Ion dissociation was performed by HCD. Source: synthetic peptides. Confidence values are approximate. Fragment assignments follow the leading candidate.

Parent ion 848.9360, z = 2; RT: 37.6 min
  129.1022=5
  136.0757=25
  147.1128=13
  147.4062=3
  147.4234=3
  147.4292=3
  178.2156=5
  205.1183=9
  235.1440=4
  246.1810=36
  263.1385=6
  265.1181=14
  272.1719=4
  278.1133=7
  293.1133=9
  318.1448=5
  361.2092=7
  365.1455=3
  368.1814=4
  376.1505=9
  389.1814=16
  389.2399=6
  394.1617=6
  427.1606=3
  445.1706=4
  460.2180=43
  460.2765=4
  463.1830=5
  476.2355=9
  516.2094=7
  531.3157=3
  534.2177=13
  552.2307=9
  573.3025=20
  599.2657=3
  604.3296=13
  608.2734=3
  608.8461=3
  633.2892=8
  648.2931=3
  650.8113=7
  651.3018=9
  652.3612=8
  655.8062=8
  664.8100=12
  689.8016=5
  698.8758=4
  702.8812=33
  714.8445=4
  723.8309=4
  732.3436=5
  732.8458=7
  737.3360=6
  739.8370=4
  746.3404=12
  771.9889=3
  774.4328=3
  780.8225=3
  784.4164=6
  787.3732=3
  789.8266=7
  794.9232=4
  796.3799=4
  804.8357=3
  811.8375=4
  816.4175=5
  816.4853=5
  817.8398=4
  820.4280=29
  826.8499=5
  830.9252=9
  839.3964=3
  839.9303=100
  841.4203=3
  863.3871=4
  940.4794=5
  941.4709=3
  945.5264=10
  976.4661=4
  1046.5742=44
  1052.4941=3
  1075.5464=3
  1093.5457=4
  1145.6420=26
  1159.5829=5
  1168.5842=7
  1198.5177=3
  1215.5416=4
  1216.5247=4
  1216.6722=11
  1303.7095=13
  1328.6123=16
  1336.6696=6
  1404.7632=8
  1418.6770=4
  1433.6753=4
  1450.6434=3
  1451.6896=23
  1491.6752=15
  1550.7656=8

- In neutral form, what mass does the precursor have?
  Multiplying (m/z − 1.00728) by 2 gives a neutral mass of 1695.857 Da.

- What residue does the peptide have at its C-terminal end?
  Lysine, symbol K.

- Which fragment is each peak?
  y1 +K 147.1128
y2 +V 246.1810
y3 +D 361.2092
y4 +D 476.2355
y5 +K 604.3296
y7 +LV 816.4853
y8 +E 945.5264
y9 +T 1046.5742
y10 +V 1145.6420
y11 +A 1216.6722
y11 2+ 608.8461
y12 +S 1303.7095
y12 2+ 652.3612
y13 +T 1404.7632
y13 2+ 702.8812
y14 2+ +Y 784.4164
b2 +EY 293.1133
b3 +T 394.1617
b5 +SA 552.2307
b6 +V 651.3018
b10 1093.5457
b12 +KD 1336.6696
b13 +D 1451.6896
b14 +V 1550.7656
y1-H2O 129.1022
b3-H2O 376.1505
b4-H2O 463.1830
b5-H2O 534.2177
b6-H2O 633.2892
b8-H2O 863.3871
b9-H2O 976.4661
b10-H2O 1075.5464
b13-H2O 1433.6753
a2 265.1181
parent-H2O 2+ 839.9303
imm(Y) 136.0757

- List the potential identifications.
  EYTSAVTELVKDDVK
Match probability: 0.99

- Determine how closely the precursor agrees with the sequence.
  Error in ppm: +0.4 (calculated m/z 848.9356).

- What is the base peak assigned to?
  m/z 839.9303, ion parent-H2O 2+, the whole peptide after loss of water.

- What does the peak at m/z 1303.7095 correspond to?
  m/z 1303.7095 is y12: the last 12 residues (SAVTELVKDDVK), charge 1+.